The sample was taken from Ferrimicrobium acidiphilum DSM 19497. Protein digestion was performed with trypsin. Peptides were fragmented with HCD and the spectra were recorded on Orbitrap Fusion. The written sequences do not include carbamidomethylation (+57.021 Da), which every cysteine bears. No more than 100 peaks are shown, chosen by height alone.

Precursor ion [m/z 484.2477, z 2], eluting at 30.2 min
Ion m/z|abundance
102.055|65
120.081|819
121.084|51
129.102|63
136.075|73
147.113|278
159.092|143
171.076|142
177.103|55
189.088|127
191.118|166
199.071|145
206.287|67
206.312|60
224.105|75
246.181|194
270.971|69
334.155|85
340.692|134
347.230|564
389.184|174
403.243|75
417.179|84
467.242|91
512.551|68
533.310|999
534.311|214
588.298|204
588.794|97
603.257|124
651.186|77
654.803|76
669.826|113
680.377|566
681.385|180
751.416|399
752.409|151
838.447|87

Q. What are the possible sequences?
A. ESAFWTVK
Certainty: almost certain, 99%

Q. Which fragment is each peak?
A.
102.055,a1
120.081,imm(F)
121.084,imm(F) 13C
129.102,y1-H2O
147.113,y1
159.092,imm(W)
189.088,a2
199.071,b2-H2O
246.181,y2
334.155,int. FW
340.692,y5++
347.230,y3
417.179,b4-H2O
533.310,y4
534.311,y4 13C
603.257,b5-H2O
680.377,y5
681.385,y5 13C
751.416,y6
838.447,y7

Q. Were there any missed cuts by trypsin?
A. No missed sites.

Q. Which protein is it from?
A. Putative FAD-linked oxidoreductase (FEAC_13410, A0A0D8FV77), residues 332 to 339.

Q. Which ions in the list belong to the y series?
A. y1, y2, y3, y4, y5, y6 and y7.